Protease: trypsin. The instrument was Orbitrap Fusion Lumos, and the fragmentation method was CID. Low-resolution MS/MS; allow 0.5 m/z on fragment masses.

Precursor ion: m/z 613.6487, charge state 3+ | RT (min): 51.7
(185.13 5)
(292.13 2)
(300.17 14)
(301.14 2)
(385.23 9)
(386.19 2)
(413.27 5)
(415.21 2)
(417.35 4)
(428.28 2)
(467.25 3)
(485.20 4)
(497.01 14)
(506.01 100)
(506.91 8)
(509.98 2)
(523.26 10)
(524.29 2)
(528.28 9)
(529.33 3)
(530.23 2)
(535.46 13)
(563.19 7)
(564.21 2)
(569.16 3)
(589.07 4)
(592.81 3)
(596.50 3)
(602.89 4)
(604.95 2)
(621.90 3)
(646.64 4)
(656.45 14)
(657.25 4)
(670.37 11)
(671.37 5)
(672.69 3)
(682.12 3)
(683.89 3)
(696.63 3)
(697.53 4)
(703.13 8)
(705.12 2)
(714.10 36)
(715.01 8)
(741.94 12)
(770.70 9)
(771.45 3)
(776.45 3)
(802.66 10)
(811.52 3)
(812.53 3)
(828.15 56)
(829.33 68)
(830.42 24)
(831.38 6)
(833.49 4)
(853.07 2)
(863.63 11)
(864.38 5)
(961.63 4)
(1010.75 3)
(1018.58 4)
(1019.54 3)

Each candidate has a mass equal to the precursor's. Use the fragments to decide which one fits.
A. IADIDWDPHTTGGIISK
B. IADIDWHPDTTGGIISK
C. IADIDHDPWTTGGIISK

IADIDWDPHTTGGIISK, choice A.

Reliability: confident, 99%
Annotated peaks:
776.45 → y8
506.01 → y10^2
656.45 → y12^2
714.10 → y13^2
770.70 → y14^2
828.15 → y15^2
863.63 → y16^2
185.13 → b2
300.17 → b3
413.27 → b4
528.28 → b5
829.33 → b7
497.01 → y10-H2O^2
523.26 → b9-H2O^2
385.23 → a4
529.33 → b5+i
830.42 → b7+i